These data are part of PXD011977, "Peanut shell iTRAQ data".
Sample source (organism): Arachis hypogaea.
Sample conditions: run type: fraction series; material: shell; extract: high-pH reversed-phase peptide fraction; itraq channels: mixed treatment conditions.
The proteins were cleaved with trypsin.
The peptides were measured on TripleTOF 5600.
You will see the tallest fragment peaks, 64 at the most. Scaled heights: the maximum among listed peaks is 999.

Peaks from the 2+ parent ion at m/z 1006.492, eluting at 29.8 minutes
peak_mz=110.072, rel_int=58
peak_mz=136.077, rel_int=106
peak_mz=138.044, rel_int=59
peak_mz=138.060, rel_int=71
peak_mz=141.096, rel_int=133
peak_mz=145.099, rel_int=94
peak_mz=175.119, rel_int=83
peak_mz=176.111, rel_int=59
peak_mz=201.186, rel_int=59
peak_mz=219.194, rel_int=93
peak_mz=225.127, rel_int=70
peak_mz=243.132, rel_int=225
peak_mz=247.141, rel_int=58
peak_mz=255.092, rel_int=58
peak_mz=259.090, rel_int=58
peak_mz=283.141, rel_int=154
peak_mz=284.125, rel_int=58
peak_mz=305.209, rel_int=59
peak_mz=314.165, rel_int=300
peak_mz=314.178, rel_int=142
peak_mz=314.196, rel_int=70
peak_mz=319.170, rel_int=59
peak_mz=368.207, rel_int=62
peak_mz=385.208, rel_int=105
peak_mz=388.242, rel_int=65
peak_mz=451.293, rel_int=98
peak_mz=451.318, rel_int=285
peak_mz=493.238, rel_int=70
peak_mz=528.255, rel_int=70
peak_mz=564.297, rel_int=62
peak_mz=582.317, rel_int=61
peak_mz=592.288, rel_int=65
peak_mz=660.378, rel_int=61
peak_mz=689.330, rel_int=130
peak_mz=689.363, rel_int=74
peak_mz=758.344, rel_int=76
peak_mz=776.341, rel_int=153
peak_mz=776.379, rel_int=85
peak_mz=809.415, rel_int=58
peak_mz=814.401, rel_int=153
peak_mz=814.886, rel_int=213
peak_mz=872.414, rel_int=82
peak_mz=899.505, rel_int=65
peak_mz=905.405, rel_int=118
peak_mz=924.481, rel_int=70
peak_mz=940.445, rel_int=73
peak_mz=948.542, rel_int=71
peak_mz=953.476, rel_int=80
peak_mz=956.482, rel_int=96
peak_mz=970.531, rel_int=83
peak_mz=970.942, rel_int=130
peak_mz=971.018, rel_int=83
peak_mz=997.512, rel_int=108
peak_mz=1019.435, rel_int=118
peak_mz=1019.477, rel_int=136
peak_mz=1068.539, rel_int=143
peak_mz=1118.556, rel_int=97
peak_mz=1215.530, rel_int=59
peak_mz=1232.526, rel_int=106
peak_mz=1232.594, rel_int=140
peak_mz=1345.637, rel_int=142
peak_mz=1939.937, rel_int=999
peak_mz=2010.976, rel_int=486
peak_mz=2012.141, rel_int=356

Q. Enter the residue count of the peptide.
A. Length: 19 residues.

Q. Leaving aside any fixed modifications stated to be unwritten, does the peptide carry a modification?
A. Yes, it is modified: acetylation on the N-terminus.

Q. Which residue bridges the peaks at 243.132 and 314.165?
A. Spacing 71.033 -> alanine (A), residue mass 71.037.

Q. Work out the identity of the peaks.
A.
175.119 → y_1
225.127 → b_2-H2O
243.132 → b_2
314.165 → b_3
319.170 → y_3
385.208 → b_4
592.288 → y_5
689.330 → y_6
758.344 → y_7-H2O
776.379 → y_7
814.401 → y_15++
905.405 → y_8
1019.435 → y_9
1215.530 → y_11-NH3
1345.637 → y_12

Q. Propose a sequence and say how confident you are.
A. [Acetyl]-SIAAPGQLNVNESPSWGSR
How sure: almost certain

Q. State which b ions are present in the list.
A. b2, b3 and b4.